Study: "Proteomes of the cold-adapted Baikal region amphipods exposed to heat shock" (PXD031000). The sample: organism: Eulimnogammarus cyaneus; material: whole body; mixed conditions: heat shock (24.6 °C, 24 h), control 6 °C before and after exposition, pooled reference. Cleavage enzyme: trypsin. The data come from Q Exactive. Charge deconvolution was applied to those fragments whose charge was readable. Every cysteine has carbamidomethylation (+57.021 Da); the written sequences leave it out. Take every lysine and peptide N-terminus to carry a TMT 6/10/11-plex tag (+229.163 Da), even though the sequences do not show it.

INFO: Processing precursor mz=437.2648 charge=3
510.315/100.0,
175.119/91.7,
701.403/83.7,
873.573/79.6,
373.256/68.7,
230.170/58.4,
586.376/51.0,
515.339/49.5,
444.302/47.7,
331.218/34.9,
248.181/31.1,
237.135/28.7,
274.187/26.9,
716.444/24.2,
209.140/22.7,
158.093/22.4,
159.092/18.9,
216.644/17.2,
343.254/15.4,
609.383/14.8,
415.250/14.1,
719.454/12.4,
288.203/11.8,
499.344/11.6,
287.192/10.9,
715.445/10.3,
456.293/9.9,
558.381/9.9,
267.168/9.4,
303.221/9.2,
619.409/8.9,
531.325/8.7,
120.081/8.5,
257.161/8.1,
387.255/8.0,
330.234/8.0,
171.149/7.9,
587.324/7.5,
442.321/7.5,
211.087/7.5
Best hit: TLAADVHVVR (prob. 99%)
Formula: C55[13C]4H101N16[15N]O16; Monoisotopic mass: 1308.7717 Da; Precursor error: +0.7 ppm; Intensity explained: 68%; Bonds covered: 9 of 9; Neutral mass: 1308.773 Da
Ion assignments: 510.315 -> y4 | 175.119 -> y1 | 701.403 -> b5 | 373.256 -> y3 | 230.170 -> intact tag | 586.376 -> b4 | 515.339 -> b3 | 444.302 -> b2 | 331.218 -> b1 | 237.135 -> internal-VH | 274.187 -> y2 | 209.140 -> internal-VH-CO | 158.093 -> y1-NH3 | 609.383 -> y5 | 558.381 -> a4 | 303.221 -> a1 | 257.161 -> y2-NH3